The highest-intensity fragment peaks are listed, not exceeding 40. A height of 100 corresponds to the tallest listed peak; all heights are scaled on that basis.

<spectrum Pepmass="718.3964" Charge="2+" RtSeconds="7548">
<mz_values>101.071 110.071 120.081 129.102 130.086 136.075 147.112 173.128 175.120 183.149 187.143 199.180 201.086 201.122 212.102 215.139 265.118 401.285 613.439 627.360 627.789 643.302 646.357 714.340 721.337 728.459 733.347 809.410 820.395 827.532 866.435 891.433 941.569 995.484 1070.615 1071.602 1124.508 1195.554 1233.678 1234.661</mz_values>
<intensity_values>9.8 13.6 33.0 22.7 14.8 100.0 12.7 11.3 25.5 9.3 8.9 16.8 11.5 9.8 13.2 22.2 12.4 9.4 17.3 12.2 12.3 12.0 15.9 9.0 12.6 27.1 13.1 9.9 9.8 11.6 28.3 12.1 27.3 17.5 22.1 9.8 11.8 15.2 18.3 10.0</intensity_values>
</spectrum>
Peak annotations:
ion	m/z
y1	175.120
y3	401.285
y5	613.439
y6	728.459
y7	827.532
y8	941.569
y9	1070.615
y10	1233.678
imm Y	136.075
Peptide: TTYENVDLVLIR
Est. probability: 99%
Next best: none close
Mods: none; Formula: C64H106N16O21; Calculated mass: 1434.7718 Da; Precursor mass error: +4.5 ppm; Share of listed intensity explained: 37%; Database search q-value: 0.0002; Protein's organism: Saccharomyces cerevisiae; Residues whose order the peaks leave open: L8-V9

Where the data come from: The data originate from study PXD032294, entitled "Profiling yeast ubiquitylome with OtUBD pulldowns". Sample species: Saccharomyces cerevisiae. Proteins were digested with trypsin. The instrument used was Q Exactive.